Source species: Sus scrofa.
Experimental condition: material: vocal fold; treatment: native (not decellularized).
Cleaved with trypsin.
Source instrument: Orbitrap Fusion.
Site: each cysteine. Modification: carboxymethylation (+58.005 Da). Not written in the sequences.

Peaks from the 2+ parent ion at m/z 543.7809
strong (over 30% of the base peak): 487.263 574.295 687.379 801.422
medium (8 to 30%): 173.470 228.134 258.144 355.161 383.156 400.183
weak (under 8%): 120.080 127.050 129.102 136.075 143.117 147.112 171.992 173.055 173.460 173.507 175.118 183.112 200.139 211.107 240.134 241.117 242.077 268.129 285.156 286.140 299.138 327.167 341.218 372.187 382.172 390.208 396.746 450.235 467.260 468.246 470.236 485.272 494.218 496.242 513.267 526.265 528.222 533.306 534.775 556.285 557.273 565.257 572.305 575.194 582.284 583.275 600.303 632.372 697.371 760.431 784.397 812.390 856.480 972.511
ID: N[Deamidated]GINISPSQR, probability 80%; none of these, probability 20%
Fragment matches:
175.118	y1
390.208	y3
487.263	y4
574.295	y5
687.379	y6
801.422	y7
173.055	b2
286.140	b3
400.183	b4
513.267	b5
600.303	b6
470.236	y4-NH3
556.285	y5-H2O
557.273	y5-NH3
268.129	b3-H2O
382.172	b4-H2O
383.156	b4-NH3
496.242	b5-NH3
582.284	b6-H2O
583.275	b6-NH3
258.144	a3
372.187	a4
485.272	a5
572.305	a6
534.775	precursor-H2O++
200.139	internal IN-CO
228.134	internal IN
285.156	internal GIN
341.218	internal INI